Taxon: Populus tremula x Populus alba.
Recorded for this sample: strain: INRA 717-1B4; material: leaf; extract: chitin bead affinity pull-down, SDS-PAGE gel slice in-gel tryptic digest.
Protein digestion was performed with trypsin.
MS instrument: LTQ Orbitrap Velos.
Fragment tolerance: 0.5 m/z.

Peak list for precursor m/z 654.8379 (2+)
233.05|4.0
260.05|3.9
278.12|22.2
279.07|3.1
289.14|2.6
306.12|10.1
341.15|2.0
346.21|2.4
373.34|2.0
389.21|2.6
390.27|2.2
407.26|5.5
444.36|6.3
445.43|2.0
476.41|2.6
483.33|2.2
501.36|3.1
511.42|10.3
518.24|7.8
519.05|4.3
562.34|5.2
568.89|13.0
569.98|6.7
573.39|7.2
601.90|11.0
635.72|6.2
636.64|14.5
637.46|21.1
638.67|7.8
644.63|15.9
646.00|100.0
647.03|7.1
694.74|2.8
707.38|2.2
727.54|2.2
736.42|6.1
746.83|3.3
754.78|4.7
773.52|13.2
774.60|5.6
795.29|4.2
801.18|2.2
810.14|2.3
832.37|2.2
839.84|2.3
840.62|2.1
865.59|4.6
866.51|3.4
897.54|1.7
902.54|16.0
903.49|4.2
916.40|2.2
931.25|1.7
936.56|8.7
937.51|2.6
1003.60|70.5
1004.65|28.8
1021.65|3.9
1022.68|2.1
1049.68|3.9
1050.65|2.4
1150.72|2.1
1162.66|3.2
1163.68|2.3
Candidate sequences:
* (cam)-TFTEEAEALLK [medium]
Annotation: [(278.12, "a2"), (306.12, "b2"), (373.34, "y3"), (389.21, "b3-H2O"), (407.26, "b3"), (444.36, "y4"), (445.43, "y4 13C"), (518.24, "b4-H2O"), (573.39, "y5"), (644.63, "y6"), (646.00, "precursor-H2O^2"), (736.42, "b6"), (773.52, "y7"), (774.60, "y7 13C"), (902.54, "y8"), (903.49, "y8 13C"), (936.56, "b8"), (937.51, "b8 13C"), (1003.60, "y9"), (1004.65, "y9 13C"), (1049.68, "b9"), (1050.65, "b9 13C"), (1150.72, "y10"), (1162.66, "b10"), (1163.68, "b10 13C")]